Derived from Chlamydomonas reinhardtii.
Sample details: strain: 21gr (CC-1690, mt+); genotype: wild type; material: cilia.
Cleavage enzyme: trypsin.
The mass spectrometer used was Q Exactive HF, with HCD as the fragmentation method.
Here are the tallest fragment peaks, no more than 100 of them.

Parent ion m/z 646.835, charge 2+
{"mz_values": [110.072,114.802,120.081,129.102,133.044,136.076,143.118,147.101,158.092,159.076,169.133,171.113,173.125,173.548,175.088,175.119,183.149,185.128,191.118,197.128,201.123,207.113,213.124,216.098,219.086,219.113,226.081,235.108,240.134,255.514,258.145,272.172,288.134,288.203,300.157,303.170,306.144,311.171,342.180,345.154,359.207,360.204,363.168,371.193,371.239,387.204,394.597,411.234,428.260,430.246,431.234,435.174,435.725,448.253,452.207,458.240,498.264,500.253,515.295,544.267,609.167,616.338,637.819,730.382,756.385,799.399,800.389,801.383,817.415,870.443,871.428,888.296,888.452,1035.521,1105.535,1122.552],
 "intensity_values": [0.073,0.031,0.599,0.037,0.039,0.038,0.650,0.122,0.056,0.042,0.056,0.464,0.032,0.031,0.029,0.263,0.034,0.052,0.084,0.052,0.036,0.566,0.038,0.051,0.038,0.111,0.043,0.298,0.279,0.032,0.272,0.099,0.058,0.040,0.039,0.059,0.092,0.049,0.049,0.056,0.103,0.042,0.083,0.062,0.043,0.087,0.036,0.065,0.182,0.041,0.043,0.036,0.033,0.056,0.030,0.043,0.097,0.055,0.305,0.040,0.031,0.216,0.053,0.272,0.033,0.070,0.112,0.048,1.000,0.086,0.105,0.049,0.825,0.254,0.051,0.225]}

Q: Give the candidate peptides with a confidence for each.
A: GLSFASNTSGPVR
Confidence: near certain, 99%

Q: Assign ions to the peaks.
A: 175.12: y1, 371.24: y3, 428.26: y4, 515.30: y5, 616.34: y6, 730.38: y7, 817.42: y8, 888.45: y9, 1035.52: y10, 1122.55: y11, 171.11: b2, 258.15: b3, 158.09: y1-17, 411.23: y4-17, 498.26: y5-17, 300.16: y6-17^2+, 799.40: y8-18, 800.39: y8-17, 870.44: y9-18, 871.43: y9-17, 435.73: y9-18^2+, 1105.54: y11-17, 240.13: b3-18, 387.20: b4-18, 458.24: b5-18, 143.12: a2, 159.08: int(AS), 169.13: int(PV-28), 191.12: int(FA-28), 197.13: int(PV), 201.12: int(LS), 207.11: int(SF-28), 216.10: int(NT), 219.11: int(FA), 235.11: int(SF), 288.13: int(SFA-18), 306.14: int(SFA), 120.08: F immonium

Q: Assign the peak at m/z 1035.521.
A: That's y10 at m/z 1035.521, in other words the last 10 residues (FASNTSGPVR), charge 1+.

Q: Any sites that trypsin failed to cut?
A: The peptide contains none.

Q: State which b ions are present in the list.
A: b2 and b3.

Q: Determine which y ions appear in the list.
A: y1, y3, y4, y5, y6, y7, y8, y9, y10 and y11.